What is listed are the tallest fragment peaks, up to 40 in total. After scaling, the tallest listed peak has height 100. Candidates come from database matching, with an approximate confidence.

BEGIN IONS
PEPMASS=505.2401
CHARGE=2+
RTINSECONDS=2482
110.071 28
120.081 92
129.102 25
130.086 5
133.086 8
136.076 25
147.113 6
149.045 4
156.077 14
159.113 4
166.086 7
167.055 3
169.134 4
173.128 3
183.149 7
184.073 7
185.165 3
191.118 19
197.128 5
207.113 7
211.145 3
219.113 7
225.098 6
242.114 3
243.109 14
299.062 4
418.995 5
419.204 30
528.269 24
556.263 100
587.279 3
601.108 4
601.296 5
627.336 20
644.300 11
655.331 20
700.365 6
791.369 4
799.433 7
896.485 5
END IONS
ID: FAFGGTSVSH
Match probability: 99%
Molecular formula: C46H64N12O14
Precursor error: -0.8 ppm
Explained intensity: 36%
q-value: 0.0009
Protein match: Ectoderm-neural cortex protein 1 (ENC1, O14682)
Residues: 447-456
Ion assignments: 110.071 is H immonium; 120.081 is F immonium; 156.077 is y1; 191.118 is a2; 219.113 is b2; 225.098 is y2-H2O; 243.109 is y2; 587.279 is y6; 644.300 is y7; 791.369 is y8

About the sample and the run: The sample was prepared from Homo sapiens. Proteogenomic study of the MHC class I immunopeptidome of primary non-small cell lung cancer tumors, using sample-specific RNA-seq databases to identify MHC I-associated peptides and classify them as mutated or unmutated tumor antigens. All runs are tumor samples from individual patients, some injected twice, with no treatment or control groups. Experimental condition: material: lung tumor tissue; clinical group: non-small cell lung carcinoma; extract: MHC class I immunoprecipitation (W6/32), eluted peptides. No digest: the peptides were measured without adding a protease. MS instrument: orbitrap.